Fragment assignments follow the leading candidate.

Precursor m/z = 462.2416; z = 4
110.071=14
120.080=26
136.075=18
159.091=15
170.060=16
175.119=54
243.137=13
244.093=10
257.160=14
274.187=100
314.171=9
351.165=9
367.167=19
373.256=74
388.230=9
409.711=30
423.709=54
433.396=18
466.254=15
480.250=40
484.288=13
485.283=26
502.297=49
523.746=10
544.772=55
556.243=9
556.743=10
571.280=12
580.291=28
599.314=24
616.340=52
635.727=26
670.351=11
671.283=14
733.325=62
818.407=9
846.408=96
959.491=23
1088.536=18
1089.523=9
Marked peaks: 175.119: y1; 274.187: y2; 373.256: y3; 502.297: y4; 616.340: y5; 733.325: b6; 367.167: b6(2+); 846.408: b7; 423.709: b7(2+); 959.491: b8; 480.250: b8(2+); 1088.536: b9; 544.772: b9(2+); 580.291: b10(2+); 257.160: y2-NH3; 484.288: y4-H2O; 243.137: y4-NH3(2+); 599.314: y5-NH3; 670.351: y6-NH3; 571.280: b10-H2O(2+); 244.093: internal NE; 314.171: internal IEA; 110.071: imm. H
What it could be:
1) ISHHEEIIEAANEVVR (0.99)
Mods: none | Theoretical neutral mass: 1844.9381 Da | Matched intensity: 76% | Cleavages seen: 10 of 15 | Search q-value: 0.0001 | Neutral mass: 1844.937 Da | Order not shown by the fragments: I1-E6

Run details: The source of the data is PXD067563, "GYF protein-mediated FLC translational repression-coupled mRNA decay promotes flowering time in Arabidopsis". The sample was obtained from Arabidopsis thaliana. Experimental condition: material: seedlings; time: 1 week old; genotype: wild type; treatment: GFP-Trap pull-down; extract: GFP-Trap immunoprecipitate, on-bead digest. Digestion enzyme: trypsin. Measured on Orbitrap Eclipse (HCD).